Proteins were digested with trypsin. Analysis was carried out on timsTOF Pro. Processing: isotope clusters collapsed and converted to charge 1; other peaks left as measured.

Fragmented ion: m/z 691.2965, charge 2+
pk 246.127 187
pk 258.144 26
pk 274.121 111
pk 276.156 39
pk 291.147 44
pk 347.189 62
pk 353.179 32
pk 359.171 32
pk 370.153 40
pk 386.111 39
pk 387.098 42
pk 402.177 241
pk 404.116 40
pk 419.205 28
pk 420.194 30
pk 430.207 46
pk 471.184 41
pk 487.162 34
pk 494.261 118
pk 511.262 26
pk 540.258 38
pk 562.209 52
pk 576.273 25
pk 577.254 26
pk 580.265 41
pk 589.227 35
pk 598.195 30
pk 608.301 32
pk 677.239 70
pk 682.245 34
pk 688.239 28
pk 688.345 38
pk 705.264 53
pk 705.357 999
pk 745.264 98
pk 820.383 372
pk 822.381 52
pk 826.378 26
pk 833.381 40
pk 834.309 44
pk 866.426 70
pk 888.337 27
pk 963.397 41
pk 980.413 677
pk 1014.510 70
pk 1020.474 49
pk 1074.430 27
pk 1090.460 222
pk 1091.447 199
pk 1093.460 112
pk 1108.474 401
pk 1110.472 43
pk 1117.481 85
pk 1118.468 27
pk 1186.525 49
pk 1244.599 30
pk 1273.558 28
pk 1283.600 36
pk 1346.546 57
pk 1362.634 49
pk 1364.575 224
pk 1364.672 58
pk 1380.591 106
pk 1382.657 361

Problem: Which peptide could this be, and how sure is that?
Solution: {"C(+57.02)LQC(+57.02)DPNFAEK": "very high"}

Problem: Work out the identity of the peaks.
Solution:
y6	705.357
y8	980.413
y9	1108.474
y7	820.383
b3	402.177
y9-H2O	1090.460
y9-NH3	1091.447
a2	246.127
y4	494.261
b2	274.121
b5	677.239
y3	347.189
b4	562.209
int(PNFA)	430.207
y8-NH3	963.397
y2	276.156
int(C(+57.02)DPN)	487.162
y6²⁺	353.179
y5	608.301
int(PNF)	359.171
b7	888.337
y2-H2O	258.144

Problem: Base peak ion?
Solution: The ion at m/z 705.357 is y6, corresponding to the last 6 residues (PNFAEK), charge 1+.

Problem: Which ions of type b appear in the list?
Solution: b2, b3, b4, b5 and b7.